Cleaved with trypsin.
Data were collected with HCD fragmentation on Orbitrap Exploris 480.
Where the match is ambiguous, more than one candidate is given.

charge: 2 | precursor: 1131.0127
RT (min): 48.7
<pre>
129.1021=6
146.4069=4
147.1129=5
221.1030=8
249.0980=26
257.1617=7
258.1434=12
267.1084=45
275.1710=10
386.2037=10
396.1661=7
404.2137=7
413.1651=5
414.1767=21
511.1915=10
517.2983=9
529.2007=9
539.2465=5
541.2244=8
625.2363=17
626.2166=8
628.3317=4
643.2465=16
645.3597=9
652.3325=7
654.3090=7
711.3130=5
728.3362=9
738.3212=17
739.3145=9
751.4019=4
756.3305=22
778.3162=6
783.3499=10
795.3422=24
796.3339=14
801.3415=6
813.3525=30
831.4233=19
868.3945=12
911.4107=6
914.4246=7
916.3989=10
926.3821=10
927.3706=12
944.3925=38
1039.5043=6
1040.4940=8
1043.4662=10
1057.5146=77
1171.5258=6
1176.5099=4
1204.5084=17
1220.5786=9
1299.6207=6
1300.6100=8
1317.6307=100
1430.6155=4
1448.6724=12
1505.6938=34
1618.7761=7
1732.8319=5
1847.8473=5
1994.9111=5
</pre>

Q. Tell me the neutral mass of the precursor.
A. The value is 2260.011 Da, the product of (m/z − 1.00728) and 2.

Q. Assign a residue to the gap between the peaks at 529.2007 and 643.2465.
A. Gap 114.0458: asparagine (N), residue mass 114.0429.

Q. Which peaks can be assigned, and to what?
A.
y1 +K	147.1129
y2 +Q	275.1710
y3 +E	404.2137
y4 +L	517.2983
y5 +Q	645.3597
y7 +GE	831.4233
y9 +PE	1057.5146
y10 +Y	1220.5786
y11 +P	1317.6307
y12 +M	1448.6724
y13 +G	1505.6938
y14 +L	1618.7761
y15 +N	1732.8319
y16 +D	1847.8473
y17 +F	1994.9111
b2 +EH	267.1084
b3 +F	414.1767
b4 +D	529.2007
b5 +N	643.2465
b6 +L	756.3305
b7 +G	813.3525
b8 +M	944.3925
b10 +PY	1204.5084
b12 +PE	1430.6155
y1-H2O	129.1021
y2-H2O	257.1617
y2-NH3	258.1434
y3-H2O	386.2037
y5-NH3	628.3317
y9-H2O	1039.5043
y9-NH3	1040.4940
y11-H2O	1299.6207
y11-NH3	1300.6100
b2-H2O	249.0980
b3-H2O	396.1661
b4-H2O	511.1915
b5-H2O	625.2363
b5-NH3	626.2166
b6-H2O	738.3212
b7-H2O	795.3422
b8-H2O	926.3821
b8-NH3	927.3706
a6	728.3362
a8	916.3989
a10	1176.5099
internal PEGE	413.1651
internal PEGEQ	541.2244
internal PEGEQL	654.3090

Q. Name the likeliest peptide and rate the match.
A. EHFDNLGMPYPEGEQLEQK (prob. 99%)